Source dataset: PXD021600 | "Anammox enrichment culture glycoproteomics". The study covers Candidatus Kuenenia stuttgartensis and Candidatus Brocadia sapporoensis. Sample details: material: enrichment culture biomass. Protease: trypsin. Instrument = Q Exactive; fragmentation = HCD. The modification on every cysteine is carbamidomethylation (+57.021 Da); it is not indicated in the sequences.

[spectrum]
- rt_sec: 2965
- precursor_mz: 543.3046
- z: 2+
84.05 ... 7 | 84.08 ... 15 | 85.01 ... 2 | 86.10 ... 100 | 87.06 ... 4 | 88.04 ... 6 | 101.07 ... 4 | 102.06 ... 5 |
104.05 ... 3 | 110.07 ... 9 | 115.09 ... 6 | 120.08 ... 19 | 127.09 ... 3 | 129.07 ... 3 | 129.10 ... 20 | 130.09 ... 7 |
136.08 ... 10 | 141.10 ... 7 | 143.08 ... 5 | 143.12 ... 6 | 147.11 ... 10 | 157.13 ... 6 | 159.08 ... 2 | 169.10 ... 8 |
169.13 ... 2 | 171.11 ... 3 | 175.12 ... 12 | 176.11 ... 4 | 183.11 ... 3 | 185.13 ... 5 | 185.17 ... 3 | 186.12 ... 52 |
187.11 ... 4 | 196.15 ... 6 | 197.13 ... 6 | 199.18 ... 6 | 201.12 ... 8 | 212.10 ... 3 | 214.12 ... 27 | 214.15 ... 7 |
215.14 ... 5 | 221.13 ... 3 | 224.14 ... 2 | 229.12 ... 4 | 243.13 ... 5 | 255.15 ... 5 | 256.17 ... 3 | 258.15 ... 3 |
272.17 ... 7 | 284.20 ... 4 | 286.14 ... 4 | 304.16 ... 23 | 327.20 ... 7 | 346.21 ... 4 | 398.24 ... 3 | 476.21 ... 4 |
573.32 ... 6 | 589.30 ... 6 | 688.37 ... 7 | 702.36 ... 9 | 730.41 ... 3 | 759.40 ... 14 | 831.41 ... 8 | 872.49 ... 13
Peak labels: 86.10 [Imm-L/I]; 186.12 [a2]; 214.12 [b2]; 304.16 [y2]; 759.40 [y7]; 872.49 [y8]; 175.12 [y1]; 688.37 [y6]; 84.05 [Imm-E-18]; 327.20 [b3]; 589.30 [y5]; 157.13 [int. IA-28]; 88.04 [Imm-D]; 143.12 [int. AV-28]; 185.13 [int. IA]; 102.06 [Imm-E]; 476.21 [y4]; 87.06 [a1]; 286.14 [int. IGD]; 284.20 [int. VIA]; 171.11 [int. AV]; 398.24 [b4]
Best hit: NVIAVIGDER
Confidence in the match: almost certain, 99%
Modifications: none
Elemental formula: C46H80N14O16
Monoisotopic mass: 1084.5877 Da
Error: +6.4 ppm
Bond coverage: 7 of 9
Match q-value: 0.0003
Protein match: Phospho-2-dehydro-3-deoxyheptonate aldolase (aroA, Q1Q3V0)
Location: 37-46
Order not shown by the fragments: N1-V2, G7-D8